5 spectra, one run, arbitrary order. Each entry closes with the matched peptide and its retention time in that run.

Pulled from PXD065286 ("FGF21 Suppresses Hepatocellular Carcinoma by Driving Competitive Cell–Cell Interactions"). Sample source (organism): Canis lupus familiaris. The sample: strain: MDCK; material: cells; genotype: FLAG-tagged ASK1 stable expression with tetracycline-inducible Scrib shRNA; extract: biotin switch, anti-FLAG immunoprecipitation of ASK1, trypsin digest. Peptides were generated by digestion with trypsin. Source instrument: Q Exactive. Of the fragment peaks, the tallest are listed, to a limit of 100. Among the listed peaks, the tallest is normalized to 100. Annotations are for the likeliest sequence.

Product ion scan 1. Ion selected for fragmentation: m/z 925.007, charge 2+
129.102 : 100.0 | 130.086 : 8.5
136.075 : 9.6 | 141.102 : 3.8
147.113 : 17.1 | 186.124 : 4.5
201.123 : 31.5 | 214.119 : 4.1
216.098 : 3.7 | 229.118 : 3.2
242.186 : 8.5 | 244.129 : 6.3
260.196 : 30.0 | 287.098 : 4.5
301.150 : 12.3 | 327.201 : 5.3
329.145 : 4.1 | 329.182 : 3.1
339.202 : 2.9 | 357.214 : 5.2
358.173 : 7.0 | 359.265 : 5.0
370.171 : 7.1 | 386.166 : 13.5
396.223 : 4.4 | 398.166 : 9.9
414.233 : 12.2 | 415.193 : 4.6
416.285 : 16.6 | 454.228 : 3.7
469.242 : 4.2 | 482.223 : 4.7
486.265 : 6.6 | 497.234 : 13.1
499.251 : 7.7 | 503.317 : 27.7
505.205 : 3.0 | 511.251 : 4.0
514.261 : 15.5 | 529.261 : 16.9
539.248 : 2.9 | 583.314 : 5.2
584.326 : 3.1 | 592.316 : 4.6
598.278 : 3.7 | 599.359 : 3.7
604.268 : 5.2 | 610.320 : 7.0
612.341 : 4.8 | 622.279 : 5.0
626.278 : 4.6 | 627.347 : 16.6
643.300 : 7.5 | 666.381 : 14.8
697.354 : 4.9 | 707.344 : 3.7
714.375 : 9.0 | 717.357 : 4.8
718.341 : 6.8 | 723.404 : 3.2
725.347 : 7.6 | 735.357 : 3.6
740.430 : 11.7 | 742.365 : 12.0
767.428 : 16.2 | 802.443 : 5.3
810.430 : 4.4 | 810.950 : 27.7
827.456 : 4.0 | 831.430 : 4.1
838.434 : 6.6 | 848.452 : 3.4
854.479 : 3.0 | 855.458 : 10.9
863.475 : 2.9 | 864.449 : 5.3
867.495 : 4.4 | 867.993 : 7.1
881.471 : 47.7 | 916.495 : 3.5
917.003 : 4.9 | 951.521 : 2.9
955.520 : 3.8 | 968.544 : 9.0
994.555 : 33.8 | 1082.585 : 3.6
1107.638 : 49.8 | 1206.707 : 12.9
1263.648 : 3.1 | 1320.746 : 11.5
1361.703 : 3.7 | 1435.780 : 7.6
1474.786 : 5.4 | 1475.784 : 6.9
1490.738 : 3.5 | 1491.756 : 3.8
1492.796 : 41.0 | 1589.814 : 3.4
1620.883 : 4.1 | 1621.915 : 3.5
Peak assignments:
y1-H2O: 129.10
y1-NH3: 130.09
imm Y: 136.08
y1: 147.11
KG internal: 186.12
a2: 201.12
NV internal: 214.12
NT internal: 216.10
b2: 229.12
y2-H2O: 242.19
SGV internal: 244.13
y2: 260.20
GDN internal: 287.10
KGD internal: 301.15
NVL internal: 327.20
DNV internal: 329.15
INT internal: 329.18
b3-H2O: 339.20
b3: 357.21
y3: 359.27
GDNV internal: 386.17
b4-H2O: 396.22
b4: 414.23
KGDN internal: 415.19
y4: 416.29
y5: 503.32
b5-H2O: 511.25
b5: 529.26
b11-H2O^2: 583.31
b11^2: 592.32
b6-NH3: 626.28
b6: 643.30
y6: 666.38
a7: 714.38
b7-NH3: 725.35
b7: 742.37
y7: 767.43
y15-NH3^2: 802.44
y15^2: 810.95
a8: 827.46
b8-NH3: 838.43
b8: 855.46
y8-NH3: 864.45
y16^2: 867.50
y16^2 iso1: 867.99
y8: 881.47
prec-NH3^2: 916.50
prec-NH3^2 iso1: 917.00
b9-NH3: 951.52
b9: 968.54
y9: 994.56
b10: 1082.59
y10: 1107.64
y11: 1206.71
y12: 1320.75
y13: 1435.78
y14-H2O: 1474.79
y14-NH3: 1475.78
b14: 1490.74
y14: 1492.80
b15: 1589.81
y15: 1620.88
Peptide: DIKGDNVLINTYSGVLK, probability 99%
Eluted at 54.3 min

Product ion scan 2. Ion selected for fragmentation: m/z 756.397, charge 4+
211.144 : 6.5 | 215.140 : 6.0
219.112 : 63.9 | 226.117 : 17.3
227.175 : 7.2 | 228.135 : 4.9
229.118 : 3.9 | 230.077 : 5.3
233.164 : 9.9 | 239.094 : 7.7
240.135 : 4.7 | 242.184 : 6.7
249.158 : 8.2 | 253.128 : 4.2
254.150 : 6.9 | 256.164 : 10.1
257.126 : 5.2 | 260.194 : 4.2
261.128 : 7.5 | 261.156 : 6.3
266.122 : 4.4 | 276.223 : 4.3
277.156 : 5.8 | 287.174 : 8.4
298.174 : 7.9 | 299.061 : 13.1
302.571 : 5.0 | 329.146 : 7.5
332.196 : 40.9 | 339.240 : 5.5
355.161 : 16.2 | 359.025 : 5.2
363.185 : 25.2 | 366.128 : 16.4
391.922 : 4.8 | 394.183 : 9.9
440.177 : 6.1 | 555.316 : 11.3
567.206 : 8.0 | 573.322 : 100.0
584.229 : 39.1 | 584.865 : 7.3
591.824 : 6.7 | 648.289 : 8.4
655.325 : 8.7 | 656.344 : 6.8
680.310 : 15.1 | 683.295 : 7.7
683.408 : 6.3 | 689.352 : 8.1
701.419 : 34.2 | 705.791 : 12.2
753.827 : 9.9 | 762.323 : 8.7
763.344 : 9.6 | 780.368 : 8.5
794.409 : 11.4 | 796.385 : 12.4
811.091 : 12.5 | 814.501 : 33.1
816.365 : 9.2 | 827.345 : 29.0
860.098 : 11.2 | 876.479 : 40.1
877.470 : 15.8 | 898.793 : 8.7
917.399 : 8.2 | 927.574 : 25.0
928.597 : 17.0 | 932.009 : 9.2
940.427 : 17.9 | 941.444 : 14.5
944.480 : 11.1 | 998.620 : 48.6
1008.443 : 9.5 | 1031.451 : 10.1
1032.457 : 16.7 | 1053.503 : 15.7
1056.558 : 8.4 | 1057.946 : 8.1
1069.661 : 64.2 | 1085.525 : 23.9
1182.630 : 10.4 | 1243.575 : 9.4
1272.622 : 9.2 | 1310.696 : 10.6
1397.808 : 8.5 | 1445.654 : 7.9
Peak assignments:
PI internal: 211.14
b2: 219.11
QP internal: 226.12
LL internal: 227.18
ND internal: 230.08
LK internal: 242.18
AAL internal: 256.16
QQ internal: 257.13
LM[+15.9949] internal: 261.13
QH internal: 266.12
PIS internal: 298.17
NDV internal: 329.15
b3: 332.20
LKP internal: 339.24
PQE internal: 355.16
y3: 363.19
QHQ internal: 394.18
y5-H2O: 555.32
y5: 573.32
PQEND internal: 584.23
y11^2: 584.87
PQENDV internal: 683.30
y6-H2O: 683.41
y6: 701.42
y22^3: 811.09
y7: 814.50
y23^3: 860.10
y16^2: 876.48
y8: 927.57
y9: 998.62
y10: 1069.66
y13: 1397.81
Peptide: AFLLM[+15.9949]ASQHQQPQENDVAALLKPISEK, probability 99%
Eluted at 60.2 min

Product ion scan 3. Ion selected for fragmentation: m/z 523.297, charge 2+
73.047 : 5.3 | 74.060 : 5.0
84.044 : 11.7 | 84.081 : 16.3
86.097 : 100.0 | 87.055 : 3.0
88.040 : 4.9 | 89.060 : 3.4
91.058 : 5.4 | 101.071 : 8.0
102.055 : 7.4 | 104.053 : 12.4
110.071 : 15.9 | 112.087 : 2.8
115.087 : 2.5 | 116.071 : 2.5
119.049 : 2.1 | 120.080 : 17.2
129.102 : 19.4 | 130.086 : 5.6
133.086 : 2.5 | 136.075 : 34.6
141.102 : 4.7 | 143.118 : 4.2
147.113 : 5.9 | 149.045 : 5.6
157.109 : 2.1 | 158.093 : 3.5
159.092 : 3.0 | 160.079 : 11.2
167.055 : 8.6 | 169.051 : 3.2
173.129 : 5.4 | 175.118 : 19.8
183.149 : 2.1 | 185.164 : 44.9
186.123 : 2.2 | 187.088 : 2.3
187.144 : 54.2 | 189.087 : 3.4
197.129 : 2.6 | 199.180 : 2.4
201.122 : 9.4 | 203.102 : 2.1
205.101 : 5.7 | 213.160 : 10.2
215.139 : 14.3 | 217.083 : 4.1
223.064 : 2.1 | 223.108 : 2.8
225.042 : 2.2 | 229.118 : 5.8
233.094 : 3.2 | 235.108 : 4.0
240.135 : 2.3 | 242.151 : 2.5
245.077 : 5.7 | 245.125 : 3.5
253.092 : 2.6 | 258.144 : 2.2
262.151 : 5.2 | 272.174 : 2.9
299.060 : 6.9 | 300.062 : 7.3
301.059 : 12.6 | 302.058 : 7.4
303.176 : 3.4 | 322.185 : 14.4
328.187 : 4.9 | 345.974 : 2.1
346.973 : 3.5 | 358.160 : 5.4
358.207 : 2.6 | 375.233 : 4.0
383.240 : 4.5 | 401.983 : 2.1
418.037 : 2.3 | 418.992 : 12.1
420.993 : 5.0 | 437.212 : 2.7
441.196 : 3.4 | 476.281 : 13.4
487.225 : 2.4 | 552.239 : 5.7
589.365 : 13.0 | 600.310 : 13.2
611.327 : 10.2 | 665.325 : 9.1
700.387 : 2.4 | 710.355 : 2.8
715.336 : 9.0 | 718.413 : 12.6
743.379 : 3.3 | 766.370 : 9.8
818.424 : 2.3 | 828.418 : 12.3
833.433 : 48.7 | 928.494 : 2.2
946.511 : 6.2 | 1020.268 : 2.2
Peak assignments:
imm T: 74.06
imm E-H2O: 84.04
imm L/I: 86.10
imm D: 88.04
imm E: 102.06
imm R-NH3: 112.09
y1-H2O: 157.11
y1-NH3: 158.09
y1: 175.12
a2: 185.16
b2: 213.16
y2-NH3: 245.13
y2: 262.15
b3: 328.19
LDE internal: 358.16
y3-NH3: 358.21
y3: 375.23
y4: 476.28
y5: 589.37
y6-H2O: 700.39
y6: 718.41
y7: 833.43
y8-H2O: 928.49
y8: 946.51
Peptide: VLDELTLSR, probability 99%
Eluted at 36.1 min

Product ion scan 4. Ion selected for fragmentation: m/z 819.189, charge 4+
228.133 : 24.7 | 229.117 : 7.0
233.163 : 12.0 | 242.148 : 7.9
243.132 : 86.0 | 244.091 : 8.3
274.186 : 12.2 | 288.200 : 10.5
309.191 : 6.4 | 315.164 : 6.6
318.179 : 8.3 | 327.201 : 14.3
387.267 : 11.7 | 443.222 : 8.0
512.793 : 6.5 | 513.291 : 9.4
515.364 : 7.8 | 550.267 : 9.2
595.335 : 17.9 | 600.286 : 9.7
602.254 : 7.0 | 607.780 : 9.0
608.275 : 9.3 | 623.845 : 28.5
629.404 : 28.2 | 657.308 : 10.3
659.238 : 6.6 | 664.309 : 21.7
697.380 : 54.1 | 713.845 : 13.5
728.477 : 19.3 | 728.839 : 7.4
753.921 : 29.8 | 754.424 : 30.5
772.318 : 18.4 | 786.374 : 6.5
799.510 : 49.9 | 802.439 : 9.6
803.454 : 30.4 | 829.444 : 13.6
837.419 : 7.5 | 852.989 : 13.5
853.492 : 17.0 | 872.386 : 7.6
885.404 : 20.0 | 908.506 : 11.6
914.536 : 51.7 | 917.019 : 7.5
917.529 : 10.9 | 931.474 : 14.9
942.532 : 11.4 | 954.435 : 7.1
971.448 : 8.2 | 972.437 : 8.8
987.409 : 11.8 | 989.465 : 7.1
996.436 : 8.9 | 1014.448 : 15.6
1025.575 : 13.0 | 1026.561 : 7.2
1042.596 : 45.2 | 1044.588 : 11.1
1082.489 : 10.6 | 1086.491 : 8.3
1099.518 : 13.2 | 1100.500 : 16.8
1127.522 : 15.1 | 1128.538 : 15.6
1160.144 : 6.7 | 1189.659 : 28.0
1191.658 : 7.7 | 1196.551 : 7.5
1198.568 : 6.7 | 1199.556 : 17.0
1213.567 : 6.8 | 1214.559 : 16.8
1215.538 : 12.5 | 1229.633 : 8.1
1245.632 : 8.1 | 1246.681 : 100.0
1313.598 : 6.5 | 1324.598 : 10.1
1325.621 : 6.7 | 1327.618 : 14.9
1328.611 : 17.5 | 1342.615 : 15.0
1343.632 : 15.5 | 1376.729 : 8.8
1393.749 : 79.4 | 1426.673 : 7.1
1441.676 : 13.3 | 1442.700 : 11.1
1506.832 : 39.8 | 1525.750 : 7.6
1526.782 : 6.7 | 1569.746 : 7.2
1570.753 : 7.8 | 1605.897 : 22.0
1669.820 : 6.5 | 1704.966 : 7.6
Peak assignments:
QV internal: 228.13
LD internal: 229.12
b2: 243.13
QD internal: 244.09
y2: 288.20
SQV internal: 315.16
LFG internal: 318.18
VQV internal: 327.20
y3: 387.27
SQVQ internal: 443.22
y9-H2O^2: 512.79
y9-NH3^2: 513.29
y4: 515.36
y10^2: 595.34
b11^2: 607.78
y11^2: 623.85
y5: 629.40
y12^2: 697.38
y6: 728.48
y13^2: 753.92
y13^2 iso1: 754.42
y7: 799.51
y14^2: 803.45
y15^2: 852.99
y15^2 iso1: 853.49
y16-NH3^2: 908.51
y8: 914.54
y16^2: 917.02
b9-H2O: 996.44
b9: 1014.45
y9-NH3: 1025.58
y9: 1042.60
b10: 1127.52
y10: 1189.66
b11-H2O: 1196.55
b11: 1214.56
y11: 1246.68
b12-H2O: 1324.60
b12: 1342.62
y12-NH3: 1376.73
y12: 1393.75
b13: 1441.68
y13: 1506.83
b14: 1569.75
b14 iso1: 1570.75
y14: 1605.90
y15: 1704.97
Peptide: LELDFDSHGISQVQVVLFGFQDAVNKVLR, probability 99%
Eluted at 95.6 min

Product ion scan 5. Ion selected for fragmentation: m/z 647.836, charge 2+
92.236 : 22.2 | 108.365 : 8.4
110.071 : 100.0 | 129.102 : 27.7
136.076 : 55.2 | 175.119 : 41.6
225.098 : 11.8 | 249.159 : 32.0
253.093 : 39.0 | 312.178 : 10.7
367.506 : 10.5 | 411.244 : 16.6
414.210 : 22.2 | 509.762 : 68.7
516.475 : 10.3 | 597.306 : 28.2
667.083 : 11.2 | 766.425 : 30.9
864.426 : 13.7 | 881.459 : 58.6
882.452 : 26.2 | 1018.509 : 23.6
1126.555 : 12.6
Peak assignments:
imm H: 110.07
imm Y: 136.08
y1: 175.12
HD-CO internal: 225.10
a2: 249.16
HD internal: 253.09
y2: 312.18
y3: 411.24
b3: 414.21
y8^2: 509.76
y6: 766.43
y7-NH3: 864.43
y7: 881.46
y8: 1018.51
Peptide: YLHDNQIVHR, probability 99%
Eluted at 13.3 min